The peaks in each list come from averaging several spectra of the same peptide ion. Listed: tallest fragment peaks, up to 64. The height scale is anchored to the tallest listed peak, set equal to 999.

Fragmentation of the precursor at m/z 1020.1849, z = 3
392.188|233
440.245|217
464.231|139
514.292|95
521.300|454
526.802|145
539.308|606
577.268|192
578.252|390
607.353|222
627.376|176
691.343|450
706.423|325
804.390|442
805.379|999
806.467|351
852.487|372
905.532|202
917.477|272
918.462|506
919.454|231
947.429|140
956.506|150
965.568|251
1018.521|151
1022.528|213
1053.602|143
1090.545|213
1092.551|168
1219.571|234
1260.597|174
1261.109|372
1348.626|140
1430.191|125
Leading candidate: TVPAAVPAVVFLSGGQSEEEATLNLN(+0.98)AMNK
Conf.: possible
Other contenders: TVPAAVPAVVFLSGGQSEEEATLNLNAMN(+0.98)K [unlikely]
Positional isomers that this scan does not fully resolve.
Assignments (best match): 392.188 is y3, 440.245 is b5, 514.292 is internal-PAVVF, 521.300 is b6-H2O, 539.308 is b6, 578.252 is y5, 627.376 is internal-PAVVFL, 691.343 is y6, 805.379 is y7, 806.467 is b9, 905.532 is b10, 918.462 is y8, 919.454 is y8 M+1, 947.429 is y18++, 1090.545 is y10, 1219.571 is y11, 1260.597 is y24++, 1261.109 is y24++ M+1, 1348.626 is y12

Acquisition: This sample is of Zea mays origin. Fragmentation: CID.